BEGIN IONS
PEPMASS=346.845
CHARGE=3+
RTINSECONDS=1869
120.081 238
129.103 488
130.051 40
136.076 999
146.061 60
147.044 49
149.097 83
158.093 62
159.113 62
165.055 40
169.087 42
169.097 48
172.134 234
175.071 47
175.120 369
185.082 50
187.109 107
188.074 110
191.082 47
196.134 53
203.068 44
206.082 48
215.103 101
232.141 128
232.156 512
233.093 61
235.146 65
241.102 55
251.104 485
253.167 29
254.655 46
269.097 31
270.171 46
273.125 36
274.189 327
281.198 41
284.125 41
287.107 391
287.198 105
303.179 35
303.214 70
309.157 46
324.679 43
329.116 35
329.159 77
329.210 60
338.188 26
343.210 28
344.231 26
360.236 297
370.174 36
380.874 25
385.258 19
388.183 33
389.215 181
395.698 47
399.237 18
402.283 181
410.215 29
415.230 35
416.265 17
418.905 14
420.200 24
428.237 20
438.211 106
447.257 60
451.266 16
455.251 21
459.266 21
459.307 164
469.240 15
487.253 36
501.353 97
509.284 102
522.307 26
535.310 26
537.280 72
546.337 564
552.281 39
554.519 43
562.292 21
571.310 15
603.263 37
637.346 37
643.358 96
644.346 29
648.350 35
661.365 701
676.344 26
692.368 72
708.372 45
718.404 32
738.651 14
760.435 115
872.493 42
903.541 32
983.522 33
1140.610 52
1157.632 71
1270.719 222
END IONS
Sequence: DSKGVYDVR [confident, 99%]
Modified residues: none | Elemental formula: C44H71N13O16 | Calculated mass: 1037.5142 Da | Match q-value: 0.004 | From protein: Nucleolar pre-ribosomal-associated protein 1 (URB1, O60287) | Protein positions: 187-195 | Organism: Homo sapiens | Order taken from the database: D1-S2
What each peak is: 136.076: Y immonium, 158.093: y1-NH3, 175.071: a2, 175.120: y1, 203.068: b2, 274.189: y2, 370.174: b4-H2O, 388.183: b4, 389.215: y3, 469.240: b5-H2O, 487.253: b5, 552.281: y4, 708.372: y6

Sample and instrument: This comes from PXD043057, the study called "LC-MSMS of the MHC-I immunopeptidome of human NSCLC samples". The biological material was derived from Homo sapiens. No protease was used to prepare these peptides. Mass spectrometer: orbitrap.